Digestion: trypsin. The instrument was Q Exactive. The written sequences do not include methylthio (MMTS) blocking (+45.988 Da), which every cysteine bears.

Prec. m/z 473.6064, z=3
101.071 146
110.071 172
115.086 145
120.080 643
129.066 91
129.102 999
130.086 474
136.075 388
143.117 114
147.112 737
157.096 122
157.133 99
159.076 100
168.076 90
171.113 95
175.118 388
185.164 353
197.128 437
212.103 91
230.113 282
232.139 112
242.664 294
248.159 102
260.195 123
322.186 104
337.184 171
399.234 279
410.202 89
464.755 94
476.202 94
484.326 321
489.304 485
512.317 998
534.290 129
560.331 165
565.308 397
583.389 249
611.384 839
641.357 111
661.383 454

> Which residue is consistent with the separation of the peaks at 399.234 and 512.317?
The observed gap, 113.083, agrees with the residue mass of leucine or isoleucine (L/I), 113.084.

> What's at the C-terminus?
K, lysine.

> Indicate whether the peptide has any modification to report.
Yes. To be listed: oxidation on M6.

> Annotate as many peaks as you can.
129.102 y1-H2O, 512.317 b4, 611.384 b5, 147.112 y1, 489.304 y5, 130.086 y1-NH3, 661.383 y7, 484.326 a4, 230.113 int ASA, 399.234 b3, 583.389 a5, 560.331 y6, 260.195 y2, 212.103 int ASA-H2O

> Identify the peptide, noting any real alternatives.
LREIVM[Oxidation]TASAAIK (confidence 99%)

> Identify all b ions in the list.
b3, b4 and b5.